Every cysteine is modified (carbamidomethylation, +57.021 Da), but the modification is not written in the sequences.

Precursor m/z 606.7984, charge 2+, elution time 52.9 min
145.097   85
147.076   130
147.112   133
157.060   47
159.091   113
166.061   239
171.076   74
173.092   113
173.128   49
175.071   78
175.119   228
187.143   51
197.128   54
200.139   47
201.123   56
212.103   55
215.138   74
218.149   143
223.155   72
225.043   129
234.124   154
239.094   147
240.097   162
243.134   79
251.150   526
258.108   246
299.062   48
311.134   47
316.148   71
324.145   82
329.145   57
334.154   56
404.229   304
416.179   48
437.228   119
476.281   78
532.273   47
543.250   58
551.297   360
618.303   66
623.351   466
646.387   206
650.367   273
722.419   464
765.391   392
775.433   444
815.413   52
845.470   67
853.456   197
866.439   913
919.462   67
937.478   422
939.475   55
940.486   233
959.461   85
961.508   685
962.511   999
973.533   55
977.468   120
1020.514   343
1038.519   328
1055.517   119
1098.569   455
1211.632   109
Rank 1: SSTATDVFWAK
Estimated confidence: firm, 99%
Formula: C55H81N13O18; Calculated mass: 1211.5823 Da; Precursor error: -0.0 ppm; Share of listed intensity explained: 37%; Bonds covered: 9 of 10; Organism: Homo sapiens; Measured neutral mass: 1211.582 Da; Peptide ends: one end was not made by the enzyme
Matched peaks:
mz,ion
866.439,y7
937.478,y8
765.391,y6
551.297,y4
1020.514,y9-H2O
1038.519,y9
404.229,y3
650.367,y5
258.108,b3-H2O
218.149,y2
147.112,y1
147.076,a2
159.091,W immonium
175.071,b2
316.148,TDV internal
919.462,y8-H2O
329.145,b4-H2O
201.123,y2-NH3
200.139,y2-H2O
157.060,b2-H2O

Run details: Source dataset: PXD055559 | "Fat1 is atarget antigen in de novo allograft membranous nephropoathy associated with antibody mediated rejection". Origin (species): Homo sapiens. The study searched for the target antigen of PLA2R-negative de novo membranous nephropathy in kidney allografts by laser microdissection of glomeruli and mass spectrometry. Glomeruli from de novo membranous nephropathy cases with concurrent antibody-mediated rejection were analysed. Glomeruli laser-microdissected from 10 µm FFPE kidney sections, heat-extracted, trypsin-digested; nanoLC-ESI-MS/MS on Q Exactive or Orbitrap Exploris 480 with Ultimate 3000 RSLCnano, data-dependent acquisition, label-free. Recorded for this sample: material: kidney allograft glomeruli (laser-microdissected, FFPE). The digestion used trypsin.